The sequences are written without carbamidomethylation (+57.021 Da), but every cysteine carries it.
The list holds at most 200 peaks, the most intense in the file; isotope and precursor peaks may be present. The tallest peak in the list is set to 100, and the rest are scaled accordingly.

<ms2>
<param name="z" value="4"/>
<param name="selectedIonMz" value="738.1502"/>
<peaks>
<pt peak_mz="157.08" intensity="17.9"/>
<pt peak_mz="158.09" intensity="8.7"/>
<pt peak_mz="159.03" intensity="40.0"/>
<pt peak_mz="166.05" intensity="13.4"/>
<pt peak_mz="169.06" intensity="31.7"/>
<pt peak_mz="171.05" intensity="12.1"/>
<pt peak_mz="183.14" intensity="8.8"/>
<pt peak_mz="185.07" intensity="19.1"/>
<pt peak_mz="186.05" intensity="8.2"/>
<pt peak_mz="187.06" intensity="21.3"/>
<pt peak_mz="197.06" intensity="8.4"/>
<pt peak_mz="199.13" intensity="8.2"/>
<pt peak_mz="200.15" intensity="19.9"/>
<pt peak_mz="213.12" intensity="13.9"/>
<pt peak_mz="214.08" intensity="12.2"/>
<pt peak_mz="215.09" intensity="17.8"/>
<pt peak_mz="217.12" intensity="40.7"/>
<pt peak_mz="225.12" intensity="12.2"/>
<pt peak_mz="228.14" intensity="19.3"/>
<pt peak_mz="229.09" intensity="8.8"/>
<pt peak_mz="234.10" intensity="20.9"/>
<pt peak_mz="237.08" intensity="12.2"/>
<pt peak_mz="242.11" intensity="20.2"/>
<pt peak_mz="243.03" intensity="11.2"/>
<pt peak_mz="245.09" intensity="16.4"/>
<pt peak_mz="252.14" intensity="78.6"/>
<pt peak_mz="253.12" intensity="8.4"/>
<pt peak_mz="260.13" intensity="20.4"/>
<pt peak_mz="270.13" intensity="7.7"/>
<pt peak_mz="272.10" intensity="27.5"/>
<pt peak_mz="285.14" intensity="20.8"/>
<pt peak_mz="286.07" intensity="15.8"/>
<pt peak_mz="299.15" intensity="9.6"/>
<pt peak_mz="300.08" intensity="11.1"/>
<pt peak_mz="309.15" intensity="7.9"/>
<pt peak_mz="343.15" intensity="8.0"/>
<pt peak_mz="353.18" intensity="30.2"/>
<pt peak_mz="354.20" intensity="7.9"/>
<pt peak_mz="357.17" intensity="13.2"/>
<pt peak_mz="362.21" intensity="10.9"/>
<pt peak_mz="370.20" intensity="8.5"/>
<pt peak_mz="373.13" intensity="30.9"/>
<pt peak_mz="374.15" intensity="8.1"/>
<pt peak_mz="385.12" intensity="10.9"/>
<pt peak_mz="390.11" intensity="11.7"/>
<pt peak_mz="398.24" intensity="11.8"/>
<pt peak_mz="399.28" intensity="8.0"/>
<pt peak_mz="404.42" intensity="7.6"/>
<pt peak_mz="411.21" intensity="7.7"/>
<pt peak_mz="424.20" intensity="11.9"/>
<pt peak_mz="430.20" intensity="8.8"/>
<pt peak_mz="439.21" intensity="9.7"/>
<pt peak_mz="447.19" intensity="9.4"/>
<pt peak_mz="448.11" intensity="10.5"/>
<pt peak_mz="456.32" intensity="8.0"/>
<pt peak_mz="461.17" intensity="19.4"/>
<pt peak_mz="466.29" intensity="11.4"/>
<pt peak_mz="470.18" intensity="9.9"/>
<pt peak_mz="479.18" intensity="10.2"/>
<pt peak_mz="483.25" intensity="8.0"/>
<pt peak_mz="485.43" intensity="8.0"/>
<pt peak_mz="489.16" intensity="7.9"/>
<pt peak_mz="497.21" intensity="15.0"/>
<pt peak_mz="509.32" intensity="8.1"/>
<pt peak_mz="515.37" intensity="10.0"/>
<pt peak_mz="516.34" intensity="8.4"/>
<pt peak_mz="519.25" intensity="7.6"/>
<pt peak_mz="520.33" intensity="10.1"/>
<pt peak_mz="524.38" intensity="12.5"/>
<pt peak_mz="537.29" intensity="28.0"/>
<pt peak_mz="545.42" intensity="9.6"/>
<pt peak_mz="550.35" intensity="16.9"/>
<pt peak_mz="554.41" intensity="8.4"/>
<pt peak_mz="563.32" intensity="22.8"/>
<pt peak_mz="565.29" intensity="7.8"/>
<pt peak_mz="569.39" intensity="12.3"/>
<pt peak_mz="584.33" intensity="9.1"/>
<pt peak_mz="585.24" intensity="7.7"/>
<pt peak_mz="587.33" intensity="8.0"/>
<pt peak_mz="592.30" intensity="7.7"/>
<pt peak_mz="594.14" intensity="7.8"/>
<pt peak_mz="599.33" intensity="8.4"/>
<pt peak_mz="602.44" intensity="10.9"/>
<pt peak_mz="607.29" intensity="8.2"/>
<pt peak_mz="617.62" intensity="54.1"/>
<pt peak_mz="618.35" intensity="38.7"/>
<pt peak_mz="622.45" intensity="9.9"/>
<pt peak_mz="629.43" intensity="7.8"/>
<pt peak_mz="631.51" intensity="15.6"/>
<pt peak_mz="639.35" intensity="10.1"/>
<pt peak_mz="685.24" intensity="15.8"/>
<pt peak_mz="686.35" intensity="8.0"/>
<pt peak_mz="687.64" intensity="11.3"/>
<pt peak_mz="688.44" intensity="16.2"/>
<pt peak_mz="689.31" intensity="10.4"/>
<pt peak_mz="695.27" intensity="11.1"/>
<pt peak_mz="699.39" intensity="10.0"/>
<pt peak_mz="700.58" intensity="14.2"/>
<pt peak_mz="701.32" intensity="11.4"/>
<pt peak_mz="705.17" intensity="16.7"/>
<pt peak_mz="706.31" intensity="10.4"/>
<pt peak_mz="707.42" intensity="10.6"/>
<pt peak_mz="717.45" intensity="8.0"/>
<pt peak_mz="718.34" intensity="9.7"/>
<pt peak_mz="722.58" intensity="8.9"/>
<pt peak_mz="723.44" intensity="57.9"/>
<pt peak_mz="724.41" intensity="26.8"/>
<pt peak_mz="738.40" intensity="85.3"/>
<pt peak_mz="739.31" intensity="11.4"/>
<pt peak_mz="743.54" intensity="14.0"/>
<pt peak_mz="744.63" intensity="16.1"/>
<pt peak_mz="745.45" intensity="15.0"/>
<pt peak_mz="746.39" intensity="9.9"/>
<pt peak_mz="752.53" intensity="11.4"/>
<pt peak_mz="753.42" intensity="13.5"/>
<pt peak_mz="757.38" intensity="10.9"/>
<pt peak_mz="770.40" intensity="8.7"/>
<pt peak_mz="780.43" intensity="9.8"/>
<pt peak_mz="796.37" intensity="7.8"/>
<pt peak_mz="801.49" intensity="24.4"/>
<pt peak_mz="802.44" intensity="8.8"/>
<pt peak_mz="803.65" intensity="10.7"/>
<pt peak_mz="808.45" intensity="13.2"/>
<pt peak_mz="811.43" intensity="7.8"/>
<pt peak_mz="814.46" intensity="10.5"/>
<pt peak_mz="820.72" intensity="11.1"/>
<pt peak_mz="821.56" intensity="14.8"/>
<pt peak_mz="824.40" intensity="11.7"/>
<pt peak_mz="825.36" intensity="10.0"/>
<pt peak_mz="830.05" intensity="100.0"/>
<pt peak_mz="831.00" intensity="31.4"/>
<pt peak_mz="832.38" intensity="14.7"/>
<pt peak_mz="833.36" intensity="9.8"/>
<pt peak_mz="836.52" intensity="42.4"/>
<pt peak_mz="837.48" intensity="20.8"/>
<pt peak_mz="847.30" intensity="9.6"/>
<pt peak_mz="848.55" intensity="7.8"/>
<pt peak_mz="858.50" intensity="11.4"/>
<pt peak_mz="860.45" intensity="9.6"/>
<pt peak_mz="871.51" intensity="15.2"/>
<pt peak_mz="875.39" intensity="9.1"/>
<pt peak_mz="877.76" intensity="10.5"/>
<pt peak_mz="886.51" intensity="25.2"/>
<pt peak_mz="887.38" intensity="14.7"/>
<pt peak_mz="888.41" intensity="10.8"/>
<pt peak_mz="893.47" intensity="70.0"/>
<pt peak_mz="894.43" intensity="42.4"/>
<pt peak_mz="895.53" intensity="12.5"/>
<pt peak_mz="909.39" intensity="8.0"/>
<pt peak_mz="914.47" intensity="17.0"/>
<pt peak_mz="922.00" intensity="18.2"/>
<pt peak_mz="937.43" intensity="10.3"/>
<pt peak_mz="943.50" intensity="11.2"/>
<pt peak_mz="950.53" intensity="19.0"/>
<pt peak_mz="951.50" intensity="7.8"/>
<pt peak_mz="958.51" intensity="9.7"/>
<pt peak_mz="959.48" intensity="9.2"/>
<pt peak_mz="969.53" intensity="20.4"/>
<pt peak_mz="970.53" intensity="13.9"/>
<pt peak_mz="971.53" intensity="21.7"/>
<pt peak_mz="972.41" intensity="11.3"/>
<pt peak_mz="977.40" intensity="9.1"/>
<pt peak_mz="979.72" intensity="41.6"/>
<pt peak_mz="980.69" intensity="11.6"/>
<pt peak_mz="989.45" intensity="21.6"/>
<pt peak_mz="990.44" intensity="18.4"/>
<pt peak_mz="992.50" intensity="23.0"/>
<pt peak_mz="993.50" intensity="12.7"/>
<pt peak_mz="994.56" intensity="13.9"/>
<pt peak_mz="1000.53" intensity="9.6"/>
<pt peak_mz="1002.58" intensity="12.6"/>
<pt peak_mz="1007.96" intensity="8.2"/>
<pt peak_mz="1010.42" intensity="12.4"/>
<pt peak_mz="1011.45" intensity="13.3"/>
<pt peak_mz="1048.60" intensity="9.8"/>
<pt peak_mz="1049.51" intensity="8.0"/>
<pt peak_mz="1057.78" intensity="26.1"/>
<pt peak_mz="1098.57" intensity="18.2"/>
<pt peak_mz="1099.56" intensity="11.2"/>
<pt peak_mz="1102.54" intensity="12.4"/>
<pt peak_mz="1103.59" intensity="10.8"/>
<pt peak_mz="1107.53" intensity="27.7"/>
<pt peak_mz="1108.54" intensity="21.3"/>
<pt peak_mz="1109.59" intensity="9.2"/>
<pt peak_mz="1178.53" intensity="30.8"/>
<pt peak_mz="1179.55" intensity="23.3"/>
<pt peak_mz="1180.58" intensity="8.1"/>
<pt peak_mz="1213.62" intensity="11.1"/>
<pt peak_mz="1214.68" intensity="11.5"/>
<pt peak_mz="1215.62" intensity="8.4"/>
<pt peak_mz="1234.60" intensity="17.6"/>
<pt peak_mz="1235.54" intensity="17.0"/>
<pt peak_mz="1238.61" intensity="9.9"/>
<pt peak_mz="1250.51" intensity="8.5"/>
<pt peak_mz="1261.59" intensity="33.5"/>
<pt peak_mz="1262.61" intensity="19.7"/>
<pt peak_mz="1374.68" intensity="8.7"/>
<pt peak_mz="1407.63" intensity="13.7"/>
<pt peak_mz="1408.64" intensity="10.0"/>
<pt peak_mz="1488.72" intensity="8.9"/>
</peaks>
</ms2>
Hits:
1. K[Label:13C(6)15N(2)]GTELWLGVDALGLNIYEHDDK[Label:13C(6)15N(2)]LTPK[Label:13C(6)15N(2)]	almost certain, 99%
Calculated mass: 2948.5710 Da
Share of listed intensity explained: 32%
Bond coverage: 21 of 25
From protein: Radixin (RDX, P35241)
Residues: 212-237
Organism: Homo sapiens
Observed mass: 2948.572 Da
Order not shown by the fragments: K1-E4, P25-K26
Assigned peaks: {"830.05": "y14++", "252.14": "y2+", "893.47": "b8+", "723.44": "b6+", "894.43": "b8+ 13C", "836.52": "b7+", "979.72": "y17++", "159.03": "W immonium", "1261.59": "y10+", "1178.53": "b11+", "353.18": "y3+", "537.29": "b5+", "1107.53": "b10+", "724.41": "b6+ 13C", "886.51": "y15++", "801.49": "y13++", "1179.55": "b11+ 13C", "992.50": "b9+", "1108.54": "b10+ 13C", "837.48": "b7+ 13C", "969.53": "y8+", "1262.61": "y10+ 13C", "1098.57": "y9+", "922.00": "y16++", "832.38": "y7+", "970.53": "y8+ 13C", "993.50": "b9+ 13C", "424.20": "b4+", "466.29": "y4+", "1099.56": "y9+ 13C", "602.44": "y5+", "814.46": "y7-H2O+", "833.36": "y7+ 13C", "584.33": "y5-H2O+", "1488.72": "y12+", "1374.68": "y11+", "717.45": "y6+", "354.20": "y3+ 13C", "519.25": "b5-H2O+"}

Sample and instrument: The sample was sourced from Homo sapiens. Tandem mass spectra were obtained on Orbitrap Fusion. Fragment masses are of low resolution, good to about 0.5 m/z.